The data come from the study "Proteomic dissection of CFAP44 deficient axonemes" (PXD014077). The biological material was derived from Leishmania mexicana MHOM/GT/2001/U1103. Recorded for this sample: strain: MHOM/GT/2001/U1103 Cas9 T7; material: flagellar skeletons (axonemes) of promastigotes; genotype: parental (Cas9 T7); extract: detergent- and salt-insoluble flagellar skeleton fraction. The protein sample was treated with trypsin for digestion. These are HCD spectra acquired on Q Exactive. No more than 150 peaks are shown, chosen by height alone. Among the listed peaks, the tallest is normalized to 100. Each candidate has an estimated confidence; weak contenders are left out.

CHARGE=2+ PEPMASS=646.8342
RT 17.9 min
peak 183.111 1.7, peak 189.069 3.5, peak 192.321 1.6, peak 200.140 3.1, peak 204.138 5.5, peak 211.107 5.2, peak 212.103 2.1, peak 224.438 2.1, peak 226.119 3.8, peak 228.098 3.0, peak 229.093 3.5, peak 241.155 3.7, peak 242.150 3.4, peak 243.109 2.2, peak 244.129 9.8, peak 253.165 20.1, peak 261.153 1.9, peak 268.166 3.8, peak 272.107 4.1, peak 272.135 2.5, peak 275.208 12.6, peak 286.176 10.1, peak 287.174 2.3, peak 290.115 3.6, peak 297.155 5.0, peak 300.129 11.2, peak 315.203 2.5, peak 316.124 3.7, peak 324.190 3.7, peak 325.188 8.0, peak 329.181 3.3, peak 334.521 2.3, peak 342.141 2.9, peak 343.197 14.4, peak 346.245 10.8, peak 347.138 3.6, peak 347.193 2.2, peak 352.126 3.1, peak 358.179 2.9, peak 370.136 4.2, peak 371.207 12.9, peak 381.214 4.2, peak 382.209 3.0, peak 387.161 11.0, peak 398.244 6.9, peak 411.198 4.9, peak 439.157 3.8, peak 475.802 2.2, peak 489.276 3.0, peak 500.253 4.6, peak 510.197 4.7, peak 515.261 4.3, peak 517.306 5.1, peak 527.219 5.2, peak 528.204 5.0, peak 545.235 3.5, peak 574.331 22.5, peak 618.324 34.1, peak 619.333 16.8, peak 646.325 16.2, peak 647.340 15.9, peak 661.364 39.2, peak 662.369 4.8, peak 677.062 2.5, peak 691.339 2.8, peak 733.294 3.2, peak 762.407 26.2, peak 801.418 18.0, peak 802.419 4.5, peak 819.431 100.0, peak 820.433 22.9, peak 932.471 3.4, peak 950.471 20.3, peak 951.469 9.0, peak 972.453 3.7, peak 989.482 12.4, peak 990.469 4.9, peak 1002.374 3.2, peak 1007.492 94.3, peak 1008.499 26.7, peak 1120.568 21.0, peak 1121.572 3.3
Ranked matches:
#1 TALGMGTSGGNAKK	confident
Mods: none
Elemental formula: C52H93N17O19S
Calculated mass: 1291.6554 Da
Mass error: -1.2 ppm
Explained intensity: 66%
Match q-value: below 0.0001
Protein match: Mitochondrial phosphate transporter (LMXM_34_4430, E9B6X2)
Order not shown by the fragments: T1-A2, G10-N11
Fragment ions: 819.431 = y9; 1007.492 = y11; 661.364 = y7; 1008.499 = y11 M+1; 762.407 = y8; 820.433 = y9 M+1; 574.331 = y6; 1120.568 = y12; 950.471 = y10; 801.418 = y9-H2O; 343.197 = b4; 275.208 = y2; 989.482 = y11-H2O; 300.129 = int GGNA; 346.245 = y3; 286.176 = b3; 951.469 = y10 M+1; 325.188 = b4-H2O; 517.306 = y5; 990.469 = y11-NH3; 662.369 = y7 M+1; 802.419 = y9-H2O M+1; 272.107 = int MGT-H2O; 268.166 = b3-H2O; 316.124 = int SGGN; 347.138 = int GMGT; 290.115 = int MGT; 189.069 = int GM; 229.093 = int GGN; 242.150 = int ALG; 1121.572 = y12 M+1; 200.140 = int AK; 315.203 = a4; 243.109 = int GNA